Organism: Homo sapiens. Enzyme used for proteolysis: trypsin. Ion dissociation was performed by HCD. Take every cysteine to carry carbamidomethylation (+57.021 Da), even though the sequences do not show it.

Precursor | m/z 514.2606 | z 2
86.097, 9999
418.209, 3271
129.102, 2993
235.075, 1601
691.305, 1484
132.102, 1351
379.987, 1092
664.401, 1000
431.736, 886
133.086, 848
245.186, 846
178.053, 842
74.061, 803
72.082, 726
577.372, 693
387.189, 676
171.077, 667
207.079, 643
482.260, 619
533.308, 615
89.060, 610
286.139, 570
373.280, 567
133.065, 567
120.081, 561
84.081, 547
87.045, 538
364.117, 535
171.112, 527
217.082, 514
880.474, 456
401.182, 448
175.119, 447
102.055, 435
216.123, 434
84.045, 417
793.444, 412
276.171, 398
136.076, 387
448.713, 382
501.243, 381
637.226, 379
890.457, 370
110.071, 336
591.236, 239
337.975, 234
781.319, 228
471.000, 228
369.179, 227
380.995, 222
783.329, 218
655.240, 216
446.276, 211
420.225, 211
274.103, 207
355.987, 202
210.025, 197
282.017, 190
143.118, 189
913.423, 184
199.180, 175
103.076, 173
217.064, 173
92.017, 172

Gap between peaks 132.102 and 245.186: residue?
Subtraction gives 113.084, which matches the residue mass of leucine or isoleucine (L/I) (113.084).

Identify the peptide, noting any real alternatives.
M[+15.9949]SESGFKLL
Confidence: 0.99

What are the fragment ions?
  84.045 immonium E-H2O
  84.081 immonium K-NH3
  86.097 immonium L/I
  102.055 immonium E
  120.081 immonium F
  132.102 y1
  171.077 b2-CH4SO
  207.079 a2
  217.064 b2-H2O
  217.082 int(SE)
  235.075 b2
  245.186 y2
  274.103 int(ESG)
  276.171 int(FK)
  364.117 b3
  373.280 y3
  420.225 int(SGFK)
  431.736 y8-H2O²⁺
  446.276 int(GFKL)
  448.713 b8²⁺
  482.260 p-CH4SO²⁺
  577.372 y5
  591.236 b6-CH4SO
  637.226 b6-H2O
  655.240 b6
  664.401 y6
  783.329 b7
  793.444 y7
  880.474 y8

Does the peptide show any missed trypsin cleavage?
1, C-terminal to K7.

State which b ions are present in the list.
b2, b3, b6, b7 and b8.